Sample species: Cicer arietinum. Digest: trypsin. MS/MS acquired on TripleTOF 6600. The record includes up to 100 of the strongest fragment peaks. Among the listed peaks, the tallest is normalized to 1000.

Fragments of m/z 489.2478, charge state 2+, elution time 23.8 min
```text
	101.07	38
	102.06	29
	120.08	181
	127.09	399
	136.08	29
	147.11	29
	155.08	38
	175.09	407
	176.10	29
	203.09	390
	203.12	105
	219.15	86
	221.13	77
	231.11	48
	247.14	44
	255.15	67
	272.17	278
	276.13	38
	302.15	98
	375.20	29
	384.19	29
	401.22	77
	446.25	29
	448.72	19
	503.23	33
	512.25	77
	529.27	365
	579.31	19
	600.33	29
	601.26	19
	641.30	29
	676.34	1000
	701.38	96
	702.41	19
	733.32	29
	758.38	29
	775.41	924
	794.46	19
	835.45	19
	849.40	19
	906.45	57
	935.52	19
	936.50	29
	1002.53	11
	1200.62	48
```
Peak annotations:
272.17 → y2
529.27 → y4
676.34 → y5
775.41 → y6
906.45 → y7
203.09 → b2
302.15 → b3
255.15 → y2-NH3
384.19 → y3-NH3
512.25 → y4-NH3
758.38 → y6-NH3
175.09 → a2
247.14 → int(VF)
276.13 → int(FQ)
101.07 → immonium Q
102.06 → immonium E
120.08 → immonium F
Candidate: AMVFQEPR
Probability: 99%
Precursor mass error: +1.0 ppm
Explained intensity: 74%
Cleavages seen: 5 of 7
From protein: phosphoenolpyruvate carboxylase (LOC101514127, A0A1S2Z6T0)
Position in protein: 726-733
Species: Cicer arietinum
Stretches of unproven order: Q5-E6, P7-R8